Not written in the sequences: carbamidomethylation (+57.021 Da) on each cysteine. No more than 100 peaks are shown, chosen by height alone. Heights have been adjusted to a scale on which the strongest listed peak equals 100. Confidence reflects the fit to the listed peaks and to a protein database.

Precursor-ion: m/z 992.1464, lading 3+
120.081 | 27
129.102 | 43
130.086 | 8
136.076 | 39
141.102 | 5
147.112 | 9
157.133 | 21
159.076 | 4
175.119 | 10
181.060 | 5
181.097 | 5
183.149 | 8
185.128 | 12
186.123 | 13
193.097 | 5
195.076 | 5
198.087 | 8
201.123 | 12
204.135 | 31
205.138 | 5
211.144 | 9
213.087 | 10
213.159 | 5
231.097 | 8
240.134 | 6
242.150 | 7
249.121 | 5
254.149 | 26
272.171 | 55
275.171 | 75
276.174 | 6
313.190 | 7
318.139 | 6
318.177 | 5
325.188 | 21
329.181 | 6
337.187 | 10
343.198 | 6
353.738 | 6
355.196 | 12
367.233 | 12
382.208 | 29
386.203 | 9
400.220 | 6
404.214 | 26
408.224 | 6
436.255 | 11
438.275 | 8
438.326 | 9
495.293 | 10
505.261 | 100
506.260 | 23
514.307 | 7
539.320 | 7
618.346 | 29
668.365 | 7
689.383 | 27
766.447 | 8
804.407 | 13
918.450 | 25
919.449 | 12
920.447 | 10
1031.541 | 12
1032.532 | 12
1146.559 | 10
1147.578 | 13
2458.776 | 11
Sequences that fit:
  ALQSLATVFSSSGYQGETDLNDAITEAGK at M+1, 0.90
Mods: none
Theoretical neutral mass: 2972.4251 Da
Organism: Homo sapiens
Order not shown by the fragments: A1-L2, L5-T18
Labelled peaks: 147.112 y1 +K | 204.135 y2 +G | 275.171 y3 +A | 404.214 y4 +E | 505.261 y5 +T | 618.346 y6 +I | 689.383 y7 +A | 804.407 y8 +D | 918.450 y9 +N | 1031.541 y10 +L | 1146.559 y11 +D | 185.128 b2 +AL | 313.190 b3 +Q | 400.220 b4 +S | 129.102 y1-H2O | 130.086 y1-NH3 | 186.123 y2-H2O | 386.203 y4-H2O | 382.208 b4-H2O | 495.293 b5-H2O | 668.365 b7-NH3 | 766.447 b8-H2O | 157.133 a2 | 201.123 internal-SL | 213.087 internal-ET-H2O | 231.097 internal-ET | 242.150 internal-LQ | 329.181 internal-LQS | 120.081 immonium F | 136.076 immonium Y | 205.138 y2 M+1 | 276.174 y3 M+1 | 506.260 y5 M+1 | 919.449 y9 M+1 | 920.447 y9 M+2

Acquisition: Material from Homo sapiens was analysed. The peptides come from proteins digested with trypsin. Which fragmentation method? HCD.